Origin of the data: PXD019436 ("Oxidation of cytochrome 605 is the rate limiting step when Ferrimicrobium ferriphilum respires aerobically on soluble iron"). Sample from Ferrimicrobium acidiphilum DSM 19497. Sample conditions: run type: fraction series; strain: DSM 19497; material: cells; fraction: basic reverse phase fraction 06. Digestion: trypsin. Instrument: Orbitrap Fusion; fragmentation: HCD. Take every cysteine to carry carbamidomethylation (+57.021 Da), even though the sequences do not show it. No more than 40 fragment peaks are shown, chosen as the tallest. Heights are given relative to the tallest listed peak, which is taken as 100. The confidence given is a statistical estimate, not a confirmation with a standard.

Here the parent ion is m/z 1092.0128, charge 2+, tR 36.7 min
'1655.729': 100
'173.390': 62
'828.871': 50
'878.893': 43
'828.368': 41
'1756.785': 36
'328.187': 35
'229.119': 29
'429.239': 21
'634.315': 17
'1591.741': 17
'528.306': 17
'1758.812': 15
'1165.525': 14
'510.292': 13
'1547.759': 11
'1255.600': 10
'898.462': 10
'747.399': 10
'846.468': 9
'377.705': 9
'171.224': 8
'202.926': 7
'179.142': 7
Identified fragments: 1655.729 -> y15, 828.871 -> y15++ iso1, 878.893 -> y16++, 828.368 -> y15++, 1756.785 -> y16, 328.187 -> b3, 229.119 -> b2, 429.239 -> internal EVVT, 634.315 -> y6, 1591.741 -> y15-CH4SO, 528.306 -> b5, 1165.525 -> b10, 510.292 -> b5-H2O, 747.399 -> y7, 846.468 -> y8
Best match: VEVVTPDDYM(ox)GDVIGDLSSR
Certainty: probable, 90%
Intensity explained: 76%; Protein match: Elongation factor G (fusA2, A0A0D8FXL9); Neutral mass: 2182.011 Da; Termini: one end was not made by the enzyme; Residues whose order the peaks leave open: V1-E2, P6-M10, G11-D12, G15-R20